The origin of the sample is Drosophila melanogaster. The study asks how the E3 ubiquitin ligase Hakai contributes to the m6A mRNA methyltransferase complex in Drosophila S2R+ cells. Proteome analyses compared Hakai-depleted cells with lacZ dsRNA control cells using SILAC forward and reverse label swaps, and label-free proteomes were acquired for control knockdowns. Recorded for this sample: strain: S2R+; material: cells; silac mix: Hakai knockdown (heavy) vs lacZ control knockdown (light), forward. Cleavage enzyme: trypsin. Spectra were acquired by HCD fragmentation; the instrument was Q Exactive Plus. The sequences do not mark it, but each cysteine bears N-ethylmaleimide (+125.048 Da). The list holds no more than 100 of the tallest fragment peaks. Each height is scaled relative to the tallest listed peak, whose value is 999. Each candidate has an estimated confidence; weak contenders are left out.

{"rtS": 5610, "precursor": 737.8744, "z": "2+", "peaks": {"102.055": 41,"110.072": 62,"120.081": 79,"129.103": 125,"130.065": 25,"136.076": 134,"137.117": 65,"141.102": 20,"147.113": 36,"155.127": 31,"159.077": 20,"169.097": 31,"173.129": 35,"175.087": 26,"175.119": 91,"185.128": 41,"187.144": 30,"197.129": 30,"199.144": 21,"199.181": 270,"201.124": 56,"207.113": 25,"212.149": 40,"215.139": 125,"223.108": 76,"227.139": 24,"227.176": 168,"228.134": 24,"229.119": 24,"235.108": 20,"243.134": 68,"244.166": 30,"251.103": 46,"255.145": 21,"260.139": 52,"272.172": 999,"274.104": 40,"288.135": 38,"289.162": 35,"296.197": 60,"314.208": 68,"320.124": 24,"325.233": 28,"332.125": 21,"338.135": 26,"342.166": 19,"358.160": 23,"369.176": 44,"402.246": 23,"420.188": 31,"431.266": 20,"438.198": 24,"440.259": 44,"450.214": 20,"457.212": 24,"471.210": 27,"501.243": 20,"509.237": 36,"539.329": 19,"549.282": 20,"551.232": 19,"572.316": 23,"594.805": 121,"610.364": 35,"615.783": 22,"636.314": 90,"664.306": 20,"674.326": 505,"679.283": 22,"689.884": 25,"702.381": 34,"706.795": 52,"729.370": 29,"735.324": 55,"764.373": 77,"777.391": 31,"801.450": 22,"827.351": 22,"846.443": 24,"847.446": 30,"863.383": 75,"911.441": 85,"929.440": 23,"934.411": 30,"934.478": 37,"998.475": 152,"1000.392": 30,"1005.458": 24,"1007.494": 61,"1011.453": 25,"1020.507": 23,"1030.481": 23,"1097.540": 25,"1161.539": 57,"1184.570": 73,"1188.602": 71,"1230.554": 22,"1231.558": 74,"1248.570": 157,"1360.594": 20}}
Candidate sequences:
- LLSYSFQSM(ox)LNR	99%
Formula: C65H103N17O20S; Calculated monoisotopic mass: 1473.7286 Da; Mass error: +3.8 ppm; Explained intensity: 30%; Observed mass: 1473.734 Da
Peak labels: 120.081 [immonium F]; 136.076 [immonium Y]; 175.119 [y1]; 199.181 [a2]; 227.176 [b2]; 289.162 [y2]; 296.197 [b3-H2O]; 314.208 [b3]; 320.124 [internal SYS-H2O]; 338.135 [internal SYS]; 402.246 [y3]; 549.282 [y4]; 572.316 [y5-CH4SO]; 615.783 [y10-H2O++]; 636.314 [y5]; 764.373 [y6]; 847.446 [y7-CH4SO]; 911.441 [y7]; 934.478 [y8-CH4SO]; 998.475 [y8]; 1097.540 [y9-CH4SO]; 1161.539 [y9]; 1184.570 [y10-CH4SO]; 1230.554 [y10-H2O]; 1248.570 [y10]